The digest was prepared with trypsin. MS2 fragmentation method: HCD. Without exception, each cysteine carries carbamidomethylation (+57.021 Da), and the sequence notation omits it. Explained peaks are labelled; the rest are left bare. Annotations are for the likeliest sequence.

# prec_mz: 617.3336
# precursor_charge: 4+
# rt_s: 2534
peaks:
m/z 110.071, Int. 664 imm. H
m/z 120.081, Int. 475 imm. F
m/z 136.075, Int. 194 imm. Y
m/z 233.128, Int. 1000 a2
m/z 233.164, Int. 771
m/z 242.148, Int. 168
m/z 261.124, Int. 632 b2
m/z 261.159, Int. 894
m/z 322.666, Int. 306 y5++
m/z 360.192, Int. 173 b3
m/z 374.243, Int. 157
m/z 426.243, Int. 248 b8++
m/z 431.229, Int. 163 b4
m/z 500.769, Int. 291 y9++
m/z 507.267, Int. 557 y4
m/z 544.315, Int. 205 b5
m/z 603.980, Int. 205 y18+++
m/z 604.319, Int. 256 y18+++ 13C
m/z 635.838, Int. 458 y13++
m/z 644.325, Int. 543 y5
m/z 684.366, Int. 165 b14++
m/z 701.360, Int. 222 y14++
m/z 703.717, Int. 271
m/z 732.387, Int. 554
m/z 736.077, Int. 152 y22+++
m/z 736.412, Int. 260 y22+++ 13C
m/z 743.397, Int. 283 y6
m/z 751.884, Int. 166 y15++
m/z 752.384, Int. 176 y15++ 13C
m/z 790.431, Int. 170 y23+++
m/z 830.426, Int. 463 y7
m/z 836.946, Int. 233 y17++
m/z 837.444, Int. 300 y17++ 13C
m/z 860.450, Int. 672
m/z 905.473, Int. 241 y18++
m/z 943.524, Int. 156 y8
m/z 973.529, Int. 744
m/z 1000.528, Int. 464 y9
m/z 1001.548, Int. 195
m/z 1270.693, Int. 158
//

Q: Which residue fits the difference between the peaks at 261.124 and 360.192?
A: A difference of 99.068 is observed; it matches valine (V), residue mass 99.068.

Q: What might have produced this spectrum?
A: PYVALIHGITMGGGVGLSVHGQFR - near certain, 99%

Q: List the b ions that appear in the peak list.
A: b2, b3, b4, b5, b8 and b14.

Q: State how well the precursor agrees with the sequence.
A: Against the calculated m/z of 617.3323, the error is +2.1 ppm.

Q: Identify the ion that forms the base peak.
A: The ion a2 accounts for m/z 233.128: the first 2 residues (PY), charge 1+, minus CO.